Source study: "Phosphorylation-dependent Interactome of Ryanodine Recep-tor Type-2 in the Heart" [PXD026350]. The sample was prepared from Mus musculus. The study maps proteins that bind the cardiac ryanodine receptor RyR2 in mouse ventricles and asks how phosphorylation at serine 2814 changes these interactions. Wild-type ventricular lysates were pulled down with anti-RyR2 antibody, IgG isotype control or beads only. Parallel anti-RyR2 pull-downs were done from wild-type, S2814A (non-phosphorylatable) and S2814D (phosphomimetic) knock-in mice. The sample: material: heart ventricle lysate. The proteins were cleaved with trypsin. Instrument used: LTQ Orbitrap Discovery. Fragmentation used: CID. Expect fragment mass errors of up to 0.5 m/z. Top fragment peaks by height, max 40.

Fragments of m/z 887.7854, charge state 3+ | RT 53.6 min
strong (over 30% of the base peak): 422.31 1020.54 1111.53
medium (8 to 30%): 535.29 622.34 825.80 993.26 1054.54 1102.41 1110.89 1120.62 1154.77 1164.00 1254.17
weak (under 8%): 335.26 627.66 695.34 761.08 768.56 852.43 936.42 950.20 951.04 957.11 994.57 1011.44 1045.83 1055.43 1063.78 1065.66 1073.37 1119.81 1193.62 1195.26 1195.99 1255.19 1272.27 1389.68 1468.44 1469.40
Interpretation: (cam)-DVLM(ox)TQTPLSLPVSLGDQASISC(cam)R
Certainty: 0.65
Precursor neutral mass: 2660.334 Da
Annotated peaks: 335.26: y2; 422.31: y3; 535.29: y4; 622.34: y5; 695.34: y13^2; 825.80: b15-H2O^2; 936.42: y8; 951.04: y18^2; 993.26: y9; 1011.44: b19-H2O^2; 1020.54: b19^2; 1054.54: b9-H2O; 1055.43: b9-H2O isotope; 1065.66: y20^2; 1111.53: b21-H2O^2; 1120.62: b21^2; 1164.00: b22^2; 1193.62: y11; 1195.99: y22^2; 1389.68: y13